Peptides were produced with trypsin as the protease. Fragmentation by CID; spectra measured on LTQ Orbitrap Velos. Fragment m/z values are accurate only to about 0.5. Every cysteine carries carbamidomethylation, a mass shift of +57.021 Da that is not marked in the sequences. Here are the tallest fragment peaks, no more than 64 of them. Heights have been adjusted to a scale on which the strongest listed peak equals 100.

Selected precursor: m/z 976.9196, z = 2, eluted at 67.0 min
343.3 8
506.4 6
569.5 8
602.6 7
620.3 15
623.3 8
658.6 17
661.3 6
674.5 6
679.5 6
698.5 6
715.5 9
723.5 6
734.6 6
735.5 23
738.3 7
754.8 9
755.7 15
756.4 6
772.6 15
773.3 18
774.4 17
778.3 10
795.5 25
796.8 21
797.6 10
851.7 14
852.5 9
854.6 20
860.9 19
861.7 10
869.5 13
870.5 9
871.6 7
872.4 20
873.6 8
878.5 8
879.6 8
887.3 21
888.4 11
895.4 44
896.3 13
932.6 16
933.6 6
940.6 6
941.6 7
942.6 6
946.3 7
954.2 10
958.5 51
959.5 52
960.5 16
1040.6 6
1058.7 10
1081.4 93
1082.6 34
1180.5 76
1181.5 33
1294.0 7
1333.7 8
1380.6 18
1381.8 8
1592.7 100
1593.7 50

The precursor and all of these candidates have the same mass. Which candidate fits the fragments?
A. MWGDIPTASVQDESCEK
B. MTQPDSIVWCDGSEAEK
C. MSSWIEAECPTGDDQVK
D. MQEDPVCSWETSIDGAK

It is B, MTQPDSIVWCDGSEAEK. Totals of matched b and y ions: 5 for A, 14 for B, 3 for C and 0 for D.

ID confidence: firm
Annotated peaks: 343.3 is b3-H2O, 620.3 is y6, 735.5 is y7, 756.4 is b7-NH3, 773.3 is b7, 860.9 is y15++, 872.4 is b8, 873.6 is b8 isotope, 878.5 is y8-NH3, 895.4 is y8, 896.3 is y8 isotope, 1040.6 is b9-H2O, 1081.4 is y9, 1082.6 is y9 isotope, 1180.5 is y10, 1181.5 is y10 isotope, 1333.7 is b11, 1380.6 is y12, 1381.8 is y12 isotope, 1592.7 is y14, 1593.7 is y14 isotope